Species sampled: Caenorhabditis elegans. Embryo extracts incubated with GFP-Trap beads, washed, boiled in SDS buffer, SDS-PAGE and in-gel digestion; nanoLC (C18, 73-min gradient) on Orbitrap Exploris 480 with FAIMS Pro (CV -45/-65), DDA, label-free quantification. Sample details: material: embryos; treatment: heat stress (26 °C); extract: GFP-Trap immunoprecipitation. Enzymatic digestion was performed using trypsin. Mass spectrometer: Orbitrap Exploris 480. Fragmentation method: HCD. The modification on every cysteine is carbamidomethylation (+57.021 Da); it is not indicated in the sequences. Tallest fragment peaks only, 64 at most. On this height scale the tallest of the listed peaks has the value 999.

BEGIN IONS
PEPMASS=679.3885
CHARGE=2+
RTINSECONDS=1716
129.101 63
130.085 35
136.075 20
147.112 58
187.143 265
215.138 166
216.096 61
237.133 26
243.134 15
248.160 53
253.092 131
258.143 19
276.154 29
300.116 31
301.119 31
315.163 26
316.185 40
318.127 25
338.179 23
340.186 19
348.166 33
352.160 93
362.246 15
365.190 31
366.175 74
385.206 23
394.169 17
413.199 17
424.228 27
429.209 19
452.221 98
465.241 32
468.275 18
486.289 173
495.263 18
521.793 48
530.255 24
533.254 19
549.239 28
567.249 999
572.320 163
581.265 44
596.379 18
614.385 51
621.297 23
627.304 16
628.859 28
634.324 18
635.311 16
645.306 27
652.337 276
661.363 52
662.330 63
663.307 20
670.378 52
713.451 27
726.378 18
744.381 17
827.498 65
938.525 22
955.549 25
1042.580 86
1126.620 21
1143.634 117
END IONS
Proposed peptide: TLTSQNVKPLEK - 99%
Monoisotopic mass: 1356.7613 Da
Backbone bonds with an ion: 10 of 11
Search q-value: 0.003
Species: Caenorhabditis elegans
Observed mass: 1356.762 Da
Peptide ends: one end was not made by the enzyme
Residues the ladder does not order: P9-L10
Marked peaks: [(147.112, "y1"), (276.154, "y2"), (486.289, "y4"), (614.385, "y5"), (713.451, "y6"), (827.498, "y7"), (955.549, "y8"), (1042.580, "y9"), (521.793, "y9^2"), (1143.634, "y10"), (572.320, "y10^2"), (628.859, "y11^2"), (215.138, "b2"), (316.185, "b3"), (744.381, "b7"), (129.101, "y1-H2O"), (130.085, "y1-NH3"), (258.143, "y2-H2O"), (468.275, "y4-H2O"), (596.379, "y5-H2O"), (938.525, "y8-NH3"), (385.206, "b4-H2O"), (627.304, "b6-H2O"), (726.378, "b7-H2O"), (187.143, "a2"), (670.378, "precursor-H2O^2"), (340.186, "int. PLE"), (429.209, "int. SQNV")]